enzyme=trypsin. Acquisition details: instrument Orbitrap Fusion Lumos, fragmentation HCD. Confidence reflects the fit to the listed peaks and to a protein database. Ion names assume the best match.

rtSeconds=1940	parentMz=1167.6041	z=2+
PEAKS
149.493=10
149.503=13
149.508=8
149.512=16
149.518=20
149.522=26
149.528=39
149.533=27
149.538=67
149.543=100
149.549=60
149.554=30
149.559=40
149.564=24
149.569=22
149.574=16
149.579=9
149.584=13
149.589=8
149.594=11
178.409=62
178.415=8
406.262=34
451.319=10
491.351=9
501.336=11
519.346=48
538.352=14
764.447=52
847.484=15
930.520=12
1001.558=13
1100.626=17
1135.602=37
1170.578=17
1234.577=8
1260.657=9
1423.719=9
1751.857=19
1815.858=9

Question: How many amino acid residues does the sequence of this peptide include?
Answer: Residue count: 15.

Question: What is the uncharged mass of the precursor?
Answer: Mass (neutral) 2333.194 Da, computed as (m/z − 1.00728) × 2.

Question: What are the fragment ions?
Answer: y1 at 451.319; y2 at 538.352; y4 at 764.447; y7 at 1234.577; y13 at 1815.858; b1 at 406.262; b2 at 519.346; b6 at 930.520; b7 at 1001.558; b8 at 1100.626; b9 at 1260.657; b10 at 1423.719; y5-CH4SO at 847.484; y7-CH4SO at 1170.578; y13-CH4SO at 1751.857; b2-H2O at 501.336; a2 at 491.351; parent-CH4SO++ at 1135.602

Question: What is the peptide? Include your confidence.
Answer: (+304.21)-TIPANEAVC(+57.02)YM(+15.99)PESK(+304.21)
How sure: secure, 99%